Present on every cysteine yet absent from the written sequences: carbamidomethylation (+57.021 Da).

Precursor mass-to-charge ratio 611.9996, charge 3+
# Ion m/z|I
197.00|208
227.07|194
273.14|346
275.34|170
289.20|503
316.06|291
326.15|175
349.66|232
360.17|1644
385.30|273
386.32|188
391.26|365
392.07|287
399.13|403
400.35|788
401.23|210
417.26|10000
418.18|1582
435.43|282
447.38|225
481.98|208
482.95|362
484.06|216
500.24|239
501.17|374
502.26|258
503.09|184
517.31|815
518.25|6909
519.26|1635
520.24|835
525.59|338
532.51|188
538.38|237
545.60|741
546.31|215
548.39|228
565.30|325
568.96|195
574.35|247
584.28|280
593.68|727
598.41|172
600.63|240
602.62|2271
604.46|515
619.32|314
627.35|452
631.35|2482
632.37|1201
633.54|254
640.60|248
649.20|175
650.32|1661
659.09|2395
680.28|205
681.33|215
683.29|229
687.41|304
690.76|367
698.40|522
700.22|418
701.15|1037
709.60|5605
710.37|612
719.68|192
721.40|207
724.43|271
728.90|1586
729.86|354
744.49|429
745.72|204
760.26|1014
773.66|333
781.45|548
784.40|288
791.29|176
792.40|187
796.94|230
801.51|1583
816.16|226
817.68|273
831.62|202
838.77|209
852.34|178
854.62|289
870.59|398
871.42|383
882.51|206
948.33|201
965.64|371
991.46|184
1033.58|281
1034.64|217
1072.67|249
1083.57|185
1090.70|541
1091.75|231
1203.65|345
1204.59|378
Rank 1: QITGNLATAYGLITGANR - very high
Modified residues: none
Chemical formula: C79H132N24O26
Calculated monoisotopic mass: 1832.9745 Da
Explained intensity: 69%
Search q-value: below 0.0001
Residues whose order the peaks leave open: Q1-I2, T3-L6, T8-A9, N17-R18
Annotation:
y2	289.20
y3	360.17
y4	417.26
y4 13C	418.18
y9²⁺	482.95
y5-H2O	500.24
b10²⁺	517.31
y5	518.25
y5 13C	519.26
b12²⁺	602.62
y12²⁺	604.46
b6	627.35
y6	631.35
y6 13C	632.37
b13-H2O²⁺ or b13-NH3²⁺	650.32
b13²⁺	659.09
b7-NH3	681.33
b7	698.40
b14²⁺	709.60
b15-H2O²⁺	728.90
y7	744.49
b8-H2O	781.45
y16²⁺	796.94
y8	801.51
b9	870.59
b10	1033.58
b10 13C	1034.64
b11	1090.70
b11 13C	1091.75
b12	1203.65

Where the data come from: Species sampled: Cutibacterium granulosum DSM 20700. Digestion protease: trypsin. MS instrument: Orbitrap Fusion Lumos | fragmentation: CID. Fragment tolerance: 0.5 m/z.